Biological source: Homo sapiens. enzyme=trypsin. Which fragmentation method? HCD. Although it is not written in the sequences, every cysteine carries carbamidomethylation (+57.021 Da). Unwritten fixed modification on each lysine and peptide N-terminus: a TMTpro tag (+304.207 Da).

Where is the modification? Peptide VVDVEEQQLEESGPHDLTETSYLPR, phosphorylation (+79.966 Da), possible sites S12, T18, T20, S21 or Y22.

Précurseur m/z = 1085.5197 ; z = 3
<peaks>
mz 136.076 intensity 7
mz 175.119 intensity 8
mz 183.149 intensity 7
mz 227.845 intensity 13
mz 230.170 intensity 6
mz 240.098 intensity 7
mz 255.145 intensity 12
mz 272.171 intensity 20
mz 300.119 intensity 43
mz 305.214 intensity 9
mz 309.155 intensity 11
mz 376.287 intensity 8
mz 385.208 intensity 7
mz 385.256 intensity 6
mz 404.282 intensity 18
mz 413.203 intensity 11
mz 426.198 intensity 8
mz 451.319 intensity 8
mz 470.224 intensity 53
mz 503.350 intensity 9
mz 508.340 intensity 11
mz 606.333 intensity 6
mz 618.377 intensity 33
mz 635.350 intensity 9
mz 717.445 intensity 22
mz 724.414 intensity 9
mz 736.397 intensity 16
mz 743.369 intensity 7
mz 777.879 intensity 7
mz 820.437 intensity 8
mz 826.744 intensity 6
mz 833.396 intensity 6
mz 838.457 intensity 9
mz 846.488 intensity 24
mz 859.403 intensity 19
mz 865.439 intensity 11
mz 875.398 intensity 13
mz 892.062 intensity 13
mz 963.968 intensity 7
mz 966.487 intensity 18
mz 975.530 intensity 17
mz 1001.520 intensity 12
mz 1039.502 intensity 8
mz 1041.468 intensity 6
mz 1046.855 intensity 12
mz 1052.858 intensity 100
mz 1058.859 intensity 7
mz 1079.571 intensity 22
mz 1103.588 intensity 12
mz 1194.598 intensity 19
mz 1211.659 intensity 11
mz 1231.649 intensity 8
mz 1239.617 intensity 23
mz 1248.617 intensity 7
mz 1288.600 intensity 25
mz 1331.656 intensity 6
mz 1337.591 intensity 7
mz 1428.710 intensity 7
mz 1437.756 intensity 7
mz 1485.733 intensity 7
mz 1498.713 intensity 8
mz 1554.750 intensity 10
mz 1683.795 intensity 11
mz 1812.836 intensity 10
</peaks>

Take y8+ at 966.487, y9+ at 1079.571 and y10+ at 1194.598: this evidence fits S12 and not T18. y8+ at 966.487, y9+ at 1079.571 and y10+ at 1194.598 can be matched with the modification on S12, but not with it on T20. The site that agrees with y8+ at 966.487, y9+ at 1079.571 and y10+ at 1194.598 is S12 and not S21. The modification is on S12: VVDVEEQQLEES(ph)GPHDLTETSYLPR.

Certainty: 99%
Fragment assignments: Y immonium 136.08, y1+ 175.12, y2-NH3+ 255.15, y2+ 272.17, intact tag 305.21, a1+ 376.29, y3+ 385.26, b1+ 404.28, b2+ 503.35, b3+ 618.38, y5+ 635.35, b4+ 717.45, y6+ 736.40, y13++ 743.37, y14-H3PO4++ 777.88, b5+ 846.49, y7+ 865.44, y8+ 966.49, b6+ 975.53, b16-H3PO4++ 1039.50, precursor-H3PO4+++ 1052.86, y9+ 1079.57, b7+ 1103.59, y10+ 1194.60, b8+ 1231.65, y11+ 1331.66, y12+ 1428.71, y13+ 1485.73, y14-H3PO4+ 1554.75, y15-H3PO4+ 1683.80, y16-H3PO4+ 1812.84